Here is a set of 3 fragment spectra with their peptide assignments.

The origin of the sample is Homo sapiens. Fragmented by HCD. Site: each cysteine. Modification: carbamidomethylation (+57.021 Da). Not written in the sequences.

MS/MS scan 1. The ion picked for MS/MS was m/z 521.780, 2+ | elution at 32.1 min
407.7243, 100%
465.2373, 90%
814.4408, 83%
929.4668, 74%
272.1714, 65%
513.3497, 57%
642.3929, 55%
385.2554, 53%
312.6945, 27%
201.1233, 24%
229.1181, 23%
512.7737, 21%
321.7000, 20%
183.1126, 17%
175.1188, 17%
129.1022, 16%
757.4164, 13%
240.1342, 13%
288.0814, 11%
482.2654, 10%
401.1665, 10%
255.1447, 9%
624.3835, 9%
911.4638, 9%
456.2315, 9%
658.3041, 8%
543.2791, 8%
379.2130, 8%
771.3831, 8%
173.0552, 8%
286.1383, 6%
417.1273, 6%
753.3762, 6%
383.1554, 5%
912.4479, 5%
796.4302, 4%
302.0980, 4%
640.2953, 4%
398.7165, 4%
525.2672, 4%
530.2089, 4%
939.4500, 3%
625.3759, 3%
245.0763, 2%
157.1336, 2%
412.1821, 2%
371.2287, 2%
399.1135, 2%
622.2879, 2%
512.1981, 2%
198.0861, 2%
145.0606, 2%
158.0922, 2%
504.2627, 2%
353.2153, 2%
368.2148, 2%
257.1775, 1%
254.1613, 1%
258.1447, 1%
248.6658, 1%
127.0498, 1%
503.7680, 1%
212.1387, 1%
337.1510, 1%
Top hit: LDGDEKLPR (prob. 99%)
Backbone bonds with an ion: 8 of 8
Explained peaks:
407.7243, 100% y7 2+
465.2373, 90% y8 2+
814.4408, 83% y7
929.4668, 74% y8
272.1714, 65% y2
513.3497, 57% y4
642.3929, 55% y5
385.2554, 53% y3
312.6945, 27% y5-H2O 2+
201.1233, 24% a2
229.1181, 23% b2
512.7737, 21% parent-H2O 2+
321.7000, 20% y5 2+
183.1126, 17% n/a
175.1188, 17% y1
129.1022, 16% n/a
757.4164, 13% y6
240.1342, 13% n/a
288.0814, 11% internal-DGD
482.2654, 10% n/a
401.1665, 10% b4
255.1447, 9% y2-NH3
624.3835, 9% y5-H2O
911.4638, 9% y8-H2O
456.2315, 9% y8-H2O 2+
658.3041, 8% b6
543.2791, 8% n/a
379.2130, 8% y6 2+
771.3831, 8% b7
173.0552, 8% internal-DG
286.1383, 6% b3
417.1273, 6% internal-DGDE
753.3762, 6% b7-H2O
383.1554, 5% b4-H2O
912.4479, 5% y8-NH3
796.4302, 4% y7-H2O
302.0980, 4% internal-GDE
640.2953, 4% b6-H2O
398.7165, 4% y7-H2O 2+
525.2672, 4% n/a
530.2089, 4% b5
939.4500, 3% n/a
625.3759, 3% n/a
245.0763, 2% internal-DE
157.1336, 2% n/a
412.1821, 2% n/a
371.2287, 2% internal-EKL
399.1135, 2% n/a
622.2879, 2% n/a
512.1981, 2% b5-H2O
198.0861, 2% n/a
145.0606, 2% internal-DG-CO
158.0922, 2% y1-NH3
504.2627, 2% n/a
353.2153, 2% internal-EKL-H2O
368.2148, 2% n/a
257.1775, 1% y4 2+
254.1613, 1% y2-H2O
258.1447, 1% a3
248.6658, 1% y4-NH3 2+
127.0498, 1% n/a
503.7680, 1% n/a
212.1387, 1% n/a
337.1510, 1% n/a

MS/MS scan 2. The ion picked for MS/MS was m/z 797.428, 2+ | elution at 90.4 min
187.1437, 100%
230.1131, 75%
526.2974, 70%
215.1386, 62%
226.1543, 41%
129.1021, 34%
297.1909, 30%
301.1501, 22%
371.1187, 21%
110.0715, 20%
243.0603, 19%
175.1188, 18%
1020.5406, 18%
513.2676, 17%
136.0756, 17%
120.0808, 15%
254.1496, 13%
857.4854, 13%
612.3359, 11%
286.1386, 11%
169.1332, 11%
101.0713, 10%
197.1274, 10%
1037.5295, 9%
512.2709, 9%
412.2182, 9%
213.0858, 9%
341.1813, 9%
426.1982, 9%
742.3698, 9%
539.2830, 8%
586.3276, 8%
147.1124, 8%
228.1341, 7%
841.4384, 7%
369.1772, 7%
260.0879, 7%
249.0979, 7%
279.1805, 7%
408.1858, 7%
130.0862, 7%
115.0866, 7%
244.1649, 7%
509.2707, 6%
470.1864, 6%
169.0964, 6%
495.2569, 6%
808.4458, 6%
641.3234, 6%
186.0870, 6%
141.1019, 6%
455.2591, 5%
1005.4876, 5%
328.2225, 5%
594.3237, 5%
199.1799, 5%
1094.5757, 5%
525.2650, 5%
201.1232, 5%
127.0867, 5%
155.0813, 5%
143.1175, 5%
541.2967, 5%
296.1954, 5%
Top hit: TLLGDGPVVTDPKAPN (prob. 99%)
Backbone bonds with an ion: 9 of 15
Explained peaks:
187.1437, 100% a2
230.1131, 75% y2
526.2974, 70% y5
215.1386, 62% b2
226.1543, 41% internal-PK
129.1021, 34% n/a
297.1909, 30% internal-PKA
301.1501, 22% y3
371.1187, 21% n/a
110.0715, 20% n/a
243.0603, 19% n/a
175.1188, 18% n/a
1020.5406, 18% y10-NH3
513.2676, 17% n/a
136.0756, 17% n/a
120.0808, 15% n/a
254.1496, 13% internal-GPV
857.4854, 13% n/a
612.3359, 11% n/a
286.1386, 11% internal-LGD
169.1332, 11% n/a
101.0713, 10% n/a
197.1274, 10% b2-H2O
1037.5295, 9% n/a
512.2709, 9% internal-PVVTD
412.2182, 9% y4-NH3
213.0858, 9% y2-NH3
341.1813, 9% internal-DPK
426.1982, 9% n/a
742.3698, 9% y7
539.2830, 8% b6-H2O
586.3276, 8% n/a
147.1124, 8% n/a
228.1341, 7% n/a
841.4384, 7% y8
369.1772, 7% internal-DGPV
260.0879, 7% n/a
249.0979, 7% n/a
279.1805, 7% n/a
408.1858, 7% n/a
130.0862, 7% n/a
115.0866, 7% n/a
244.1649, 7% n/a
509.2707, 6% y5-NH3
470.1864, 6% n/a
169.0964, 6% internal-AP
495.2569, 6% n/a
808.4458, 6% n/a
641.3234, 6% y6
186.0870, 6% n/a
141.1019, 6% internal-AP-CO
455.2591, 5% n/a
1005.4876, 5% n/a
328.2225, 5% b3
594.3237, 5% n/a
199.1799, 5% n/a
1094.5757, 5% y11
525.2650, 5% n/a
201.1232, 5% internal-VT
127.0867, 5% internal-GP-CO
155.0813, 5% internal-GP
143.1175, 5% n/a
541.2967, 5% n/a
296.1954, 5% internal-PVV

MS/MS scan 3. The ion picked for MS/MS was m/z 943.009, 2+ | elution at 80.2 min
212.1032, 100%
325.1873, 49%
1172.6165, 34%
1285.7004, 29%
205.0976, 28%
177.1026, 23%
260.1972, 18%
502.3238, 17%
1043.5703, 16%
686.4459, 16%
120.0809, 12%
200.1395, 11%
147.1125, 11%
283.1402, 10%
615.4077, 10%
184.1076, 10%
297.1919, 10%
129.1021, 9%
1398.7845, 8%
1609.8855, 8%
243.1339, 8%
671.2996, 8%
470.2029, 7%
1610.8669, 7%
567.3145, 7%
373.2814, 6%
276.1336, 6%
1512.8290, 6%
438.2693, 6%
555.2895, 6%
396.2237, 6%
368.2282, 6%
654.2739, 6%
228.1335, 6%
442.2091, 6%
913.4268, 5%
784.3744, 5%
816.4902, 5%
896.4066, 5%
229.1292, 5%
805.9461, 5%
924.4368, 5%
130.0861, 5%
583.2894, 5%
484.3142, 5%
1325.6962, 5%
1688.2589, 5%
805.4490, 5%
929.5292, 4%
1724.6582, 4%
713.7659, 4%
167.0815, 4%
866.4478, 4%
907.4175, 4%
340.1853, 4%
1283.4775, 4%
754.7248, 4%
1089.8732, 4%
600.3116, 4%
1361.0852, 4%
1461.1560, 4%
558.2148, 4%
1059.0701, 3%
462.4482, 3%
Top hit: GFAPNILENNEALELLK (prob. 99%)
Backbone bonds with an ion: 14 of 16
Explained peaks:
212.1032, 100% internal-PN
325.1873, 49% internal-PNI
1172.6165, 34% y10
1285.7004, 29% y11
205.0976, 28% b2
177.1026, 23% a2
260.1972, 18% y2
502.3238, 17% y4
1043.5703, 16% y9
686.4459, 16% y6
120.0809, 12% imm F
200.1395, 11% internal-NI-CO
147.1125, 11% y1
283.1402, 10% internal-APN
615.4077, 10% y5
184.1076, 10% internal-PN-CO
297.1919, 10% n/a
129.1021, 9% y1-H2O
1398.7845, 8% y12
1609.8855, 8% y14
243.1339, 8% internal-LE
671.2996, 8% n/a
470.2029, 7% b5-NH3
1610.8669, 7% n/a
567.3145, 7% internal-PNILE
373.2814, 6% y3
276.1336, 6% b3
1512.8290, 6% y13
438.2693, 6% internal-PNIL
555.2895, 6% n/a
396.2237, 6% internal-APNI
368.2282, 6% n/a
654.2739, 6% n/a
228.1335, 6% internal-NI
442.2091, 6% n/a
913.4268, 5% n/a
784.3744, 5% n/a
816.4902, 5% n/a
896.4066, 5% n/a
229.1292, 5% n/a
805.9461, 5% y14 2+ iso1
924.4368, 5% n/a
130.0861, 5% y1-NH3
583.2894, 5% b6-NH3
484.3142, 5% y4-H2O
1325.6962, 5% n/a
1688.2589, 5% n/a
805.4490, 5% y14 2+
929.5292, 4% y8
1724.6582, 4% n/a
713.7659, 4% n/a
167.0815, 4% n/a
866.4478, 4% n/a
907.4175, 4% n/a
340.1853, 4% n/a
1283.4775, 4% n/a
754.7248, 4% n/a
1089.8732, 4% n/a
600.3116, 4% b6
1361.0852, 4% n/a
1461.1560, 4% n/a
558.2148, 4% n/a
1059.0701, 3% n/a
462.4482, 3% n/a